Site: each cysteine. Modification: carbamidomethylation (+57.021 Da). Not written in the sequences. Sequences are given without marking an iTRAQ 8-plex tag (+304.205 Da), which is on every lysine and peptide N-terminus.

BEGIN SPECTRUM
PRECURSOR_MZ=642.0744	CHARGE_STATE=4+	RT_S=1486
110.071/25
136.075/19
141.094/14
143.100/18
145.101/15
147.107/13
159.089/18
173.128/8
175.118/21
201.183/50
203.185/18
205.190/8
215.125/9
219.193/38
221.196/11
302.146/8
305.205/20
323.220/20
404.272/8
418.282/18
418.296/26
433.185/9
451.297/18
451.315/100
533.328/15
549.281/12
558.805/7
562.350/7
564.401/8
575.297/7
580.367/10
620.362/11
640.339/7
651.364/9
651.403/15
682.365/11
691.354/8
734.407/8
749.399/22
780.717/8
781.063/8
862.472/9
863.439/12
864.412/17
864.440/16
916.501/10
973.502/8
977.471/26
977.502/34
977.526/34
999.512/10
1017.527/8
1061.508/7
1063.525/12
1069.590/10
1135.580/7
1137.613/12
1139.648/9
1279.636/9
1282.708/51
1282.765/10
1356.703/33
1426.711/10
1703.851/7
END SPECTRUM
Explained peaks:
  110.07 immonium H
  136.08 immonium Y
  451.32 y1
  558.81 b7(2+)
  562.35 y2-18
  580.37 y2
  640.34 b8(2+)
  651.40 y3
  682.37 b3
  916.50 b5
  999.51 b6-18
  1017.53 b6
  1426.71 b9
Match: TEFPHTVYFMAGTQAEK, 0.99
Mods: only the fixed ones; Molecular formula: C103[13C]14H177N27[15N]2O33S; Precursor error: -19.8 ppm; Observed mass: 2564.268 Da

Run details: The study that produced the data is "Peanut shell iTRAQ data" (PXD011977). The material is from Arachis hypogaea. Conditions of this sample: run type: fraction series; material: shell; extract: high-pH reversed-phase peptide fraction; itraq channels: mixed treatment conditions. The digesting enzyme was trypsin. Instrument | TripleTOF 5600.